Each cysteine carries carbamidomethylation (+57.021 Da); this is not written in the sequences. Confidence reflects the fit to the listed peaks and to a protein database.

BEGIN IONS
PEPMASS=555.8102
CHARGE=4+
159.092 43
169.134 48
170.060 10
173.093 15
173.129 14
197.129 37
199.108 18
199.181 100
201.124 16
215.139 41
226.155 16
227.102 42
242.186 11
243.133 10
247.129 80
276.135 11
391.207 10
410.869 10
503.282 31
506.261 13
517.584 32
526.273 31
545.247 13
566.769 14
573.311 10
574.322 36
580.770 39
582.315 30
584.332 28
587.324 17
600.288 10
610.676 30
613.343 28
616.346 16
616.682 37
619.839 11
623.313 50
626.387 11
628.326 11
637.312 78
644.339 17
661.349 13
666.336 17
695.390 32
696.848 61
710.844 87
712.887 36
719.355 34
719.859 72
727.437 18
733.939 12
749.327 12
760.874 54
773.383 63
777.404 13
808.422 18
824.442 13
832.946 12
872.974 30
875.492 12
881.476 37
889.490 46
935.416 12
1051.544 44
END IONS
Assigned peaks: 247.129 [y2+ +LD], 573.311 [y16+++], 503.282 [b5+], 574.322 [b6+ +A], 661.349 [b7+ +S], 808.422 [b8+ +F], 1051.544 [b10+ +KD], 526.273 [b10++], 695.390 [b13++ +PKI], 832.946 [b16++ +STS], 889.490 [b17++ +L], 199.108 [b2-NH3+], 824.442 [b16-NH3++]
Candidate sequences:
#1 KSSSIASFKDPKISTSLPVLD - 90%
Mods: none | Molecular formula: C99H166N24O33 | Calculated monoisotopic mass: 2219.2049 Da | Precursor error: +3.0 ppm | Share of listed intensity explained: 21% | Bonds covered: 9 of 20 | Species: Mus musculus

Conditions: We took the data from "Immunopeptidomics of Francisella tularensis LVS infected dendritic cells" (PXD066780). The peptides were analyzed without enzymatic digestion. Instrument = Q Exactive.